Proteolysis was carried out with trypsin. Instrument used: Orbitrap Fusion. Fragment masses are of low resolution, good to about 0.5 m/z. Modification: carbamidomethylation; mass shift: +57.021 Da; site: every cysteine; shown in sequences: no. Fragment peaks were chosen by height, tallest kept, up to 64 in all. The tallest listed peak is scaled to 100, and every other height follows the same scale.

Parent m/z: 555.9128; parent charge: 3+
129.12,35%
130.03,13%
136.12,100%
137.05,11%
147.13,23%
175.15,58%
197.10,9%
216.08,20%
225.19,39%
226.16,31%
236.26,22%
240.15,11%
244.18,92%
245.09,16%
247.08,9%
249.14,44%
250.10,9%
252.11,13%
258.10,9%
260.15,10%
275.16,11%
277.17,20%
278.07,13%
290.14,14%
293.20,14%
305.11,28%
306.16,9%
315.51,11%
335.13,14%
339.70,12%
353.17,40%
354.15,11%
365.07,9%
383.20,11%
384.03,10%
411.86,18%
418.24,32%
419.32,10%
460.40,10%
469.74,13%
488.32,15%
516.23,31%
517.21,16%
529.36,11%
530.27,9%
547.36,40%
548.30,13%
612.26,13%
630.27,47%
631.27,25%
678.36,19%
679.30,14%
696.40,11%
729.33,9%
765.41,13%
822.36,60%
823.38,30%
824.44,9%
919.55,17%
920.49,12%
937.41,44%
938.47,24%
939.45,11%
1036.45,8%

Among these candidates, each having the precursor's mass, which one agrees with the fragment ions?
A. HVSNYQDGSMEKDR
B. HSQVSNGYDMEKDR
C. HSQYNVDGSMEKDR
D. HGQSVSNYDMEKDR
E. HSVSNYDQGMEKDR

Chosen: C (HSQYNVDGSMEKDR).

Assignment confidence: 0.99
Peak labels: imm(Y) 136.12 | y1 175.15 | a2 197.10 | b2 225.19 | y2 290.14 | b3-H2O 335.13 | y5++ 339.70 | b3 353.17 | b3 iso1 354.15 | y6++ 383.20 | y7++ 411.86 | y3 418.24 | y3 iso1 419.32 | b4 516.23 | y4 547.36 | y4 iso1 548.30 | b5-H2O 612.26 | b5 630.27 | b5 iso1 631.27 | y5 678.36 | b6 729.33 | y6 765.41 | y7 822.36 | y7 iso1 823.38 | y8 937.41 | y8 iso1 938.47 | y9 1036.45